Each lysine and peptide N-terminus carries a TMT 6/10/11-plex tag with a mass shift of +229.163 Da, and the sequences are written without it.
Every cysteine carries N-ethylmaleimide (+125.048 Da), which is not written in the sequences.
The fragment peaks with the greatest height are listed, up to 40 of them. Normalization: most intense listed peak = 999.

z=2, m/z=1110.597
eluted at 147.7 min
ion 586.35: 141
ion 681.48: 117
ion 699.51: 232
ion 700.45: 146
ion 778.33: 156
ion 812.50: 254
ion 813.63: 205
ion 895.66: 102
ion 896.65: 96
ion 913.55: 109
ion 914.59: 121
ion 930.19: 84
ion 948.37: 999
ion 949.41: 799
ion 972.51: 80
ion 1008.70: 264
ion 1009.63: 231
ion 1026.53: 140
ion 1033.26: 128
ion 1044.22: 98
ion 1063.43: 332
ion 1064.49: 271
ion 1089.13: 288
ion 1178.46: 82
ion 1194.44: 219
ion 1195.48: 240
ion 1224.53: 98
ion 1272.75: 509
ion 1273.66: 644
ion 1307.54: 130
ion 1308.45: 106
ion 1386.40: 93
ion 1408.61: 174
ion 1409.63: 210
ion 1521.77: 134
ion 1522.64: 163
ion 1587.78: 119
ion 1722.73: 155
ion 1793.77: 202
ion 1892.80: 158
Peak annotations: 948.37 = y10+, 1272.75 = b10+, 1063.43 = y11+, 1064.49 = y11+ isotope, 1008.70 = b8-H2O+, 812.50 = b6+, 699.51 = b5+, 1194.44 = y12+, 1408.61 = y14+, 778.33 = y8+, 586.35 = b4+, 1026.53 = b8+, 1521.77 = y15+, 1307.54 = y13+, 681.48 = b5-H2O+, 913.55 = b7+, 1308.45 = y13+ isotope, 895.66 = b7-H2O+
Match: VVASLLTLMDGIGSEGSEGR (0.90)
Monoisotopic mass: 2219.1670 Da
Backbone bonds with an ion: 8 of 19
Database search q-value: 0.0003
From protein: ATPase family gene 2 protein homolog A (Afg2a, Q3UMC0)
Location: 473-492
Taxon: Mus musculus
Residues the ladder does not order: V1-S4, G11-I12, G13-R20

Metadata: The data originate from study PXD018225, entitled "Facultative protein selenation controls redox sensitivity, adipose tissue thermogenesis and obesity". Taxonomy: Mus musculus. Peptides were generated by digestion with trypsin. These are CID spectra acquired on LTQ Orbitrap Velos. The fragment scans are low resolution (about ±0.5 m/z).